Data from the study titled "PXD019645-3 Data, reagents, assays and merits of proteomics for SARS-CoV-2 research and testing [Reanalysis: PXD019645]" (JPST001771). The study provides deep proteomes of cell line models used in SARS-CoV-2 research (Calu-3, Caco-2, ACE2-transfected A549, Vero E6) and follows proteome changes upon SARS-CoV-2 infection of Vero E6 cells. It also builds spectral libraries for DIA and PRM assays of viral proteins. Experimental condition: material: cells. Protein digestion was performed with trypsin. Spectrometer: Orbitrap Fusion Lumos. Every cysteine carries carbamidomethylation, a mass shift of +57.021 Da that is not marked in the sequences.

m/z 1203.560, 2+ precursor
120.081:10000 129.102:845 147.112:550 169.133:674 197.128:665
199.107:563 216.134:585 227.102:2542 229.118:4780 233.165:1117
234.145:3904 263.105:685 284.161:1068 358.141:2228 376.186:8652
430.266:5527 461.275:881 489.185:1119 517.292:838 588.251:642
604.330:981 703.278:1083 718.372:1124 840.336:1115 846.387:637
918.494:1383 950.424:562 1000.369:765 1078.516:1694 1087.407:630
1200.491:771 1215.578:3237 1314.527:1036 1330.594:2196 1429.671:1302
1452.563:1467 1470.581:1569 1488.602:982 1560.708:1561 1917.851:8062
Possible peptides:
1) LDFLPEMMVDHCSLNSSPVSK (confidence 0.99)
Elemental formula: C103H164N26O34S3 | Calculated mass: 2405.1065 Da | Share of listed intensity explained: 86% | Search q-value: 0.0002 | Precursor neutral mass: 2405.105 Da | Order taken from the database: L1-D2, P5-E6, S13-L14, P18-V19
Fragment annotation: {"120.081": "F immonium", "129.102": "y1-H2O", "147.112": "y1", "169.133": "int PV-CO", "197.128": "int PV", "199.107": "int PE-CO", "216.134": "y2-H2O", "227.102": "int PE", "229.118": "b2", "234.145": "y2", "284.161": "int SPV", "358.141": "int PEM", "376.186": "b3", "430.266": "y4", "489.185": "int PEMM", "517.292": "y5", "588.251": "int PEMMV", "604.330": "y6", "703.278": "int PEMMVD", "718.372": "y7", "846.387": "y15²⁺", "918.494": "y9", "950.424": "y17-H2O²⁺", "1078.516": "y10", "1215.578": "y11", "1330.594": "y12", "1429.671": "y13", "1560.708": "y14", "1917.851": "y17"}